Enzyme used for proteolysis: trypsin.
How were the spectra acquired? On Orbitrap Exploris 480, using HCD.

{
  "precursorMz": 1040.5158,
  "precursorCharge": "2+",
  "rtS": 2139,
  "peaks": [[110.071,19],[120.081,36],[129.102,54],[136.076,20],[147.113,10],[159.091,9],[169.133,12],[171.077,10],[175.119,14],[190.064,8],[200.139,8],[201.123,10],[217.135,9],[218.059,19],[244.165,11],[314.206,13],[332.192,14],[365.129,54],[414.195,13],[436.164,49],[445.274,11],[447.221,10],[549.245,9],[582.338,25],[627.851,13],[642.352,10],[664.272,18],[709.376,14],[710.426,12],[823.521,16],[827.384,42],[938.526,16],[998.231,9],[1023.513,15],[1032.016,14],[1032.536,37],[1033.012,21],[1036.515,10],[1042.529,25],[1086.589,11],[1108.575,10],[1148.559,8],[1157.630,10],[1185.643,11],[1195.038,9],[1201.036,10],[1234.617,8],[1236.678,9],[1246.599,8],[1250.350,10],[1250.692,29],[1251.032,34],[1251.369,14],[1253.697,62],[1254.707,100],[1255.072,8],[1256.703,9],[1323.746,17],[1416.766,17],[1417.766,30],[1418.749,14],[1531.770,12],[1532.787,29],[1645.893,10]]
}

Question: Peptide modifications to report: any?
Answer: No, nothing to report.

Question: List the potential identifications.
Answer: NCFALDYPAFDIKHLGQK - probable, 90%

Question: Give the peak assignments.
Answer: 110.071 [immonium H], 120.081 [immonium F], 129.102 [y1-H2O], 136.076 [immonium Y], 147.113 [y1], 190.064 [a2], 218.059 [b2], 332.192 [y3], 365.129 [b3], 436.164 [b4], 445.274 [y4], 447.221 [internal-FALD], 549.245 [b5], 582.338 [y5], 664.272 [b6], 710.426 [y6], 823.521 [y7], 938.526 [y8], 1032.016 [precursor-NH3^2], 1236.678 [y11-NH3], 1253.697 [y11], 1416.766 [y12], 1531.770 [y13]

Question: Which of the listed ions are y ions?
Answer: y1, y3, y4, y5, y6, y7, y8, y11, y12 and y13.

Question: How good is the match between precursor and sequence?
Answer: The calculated m/z is 1040.5197, so the error is -3.7 ppm.

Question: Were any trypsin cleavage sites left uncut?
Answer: 1 missed: after K13.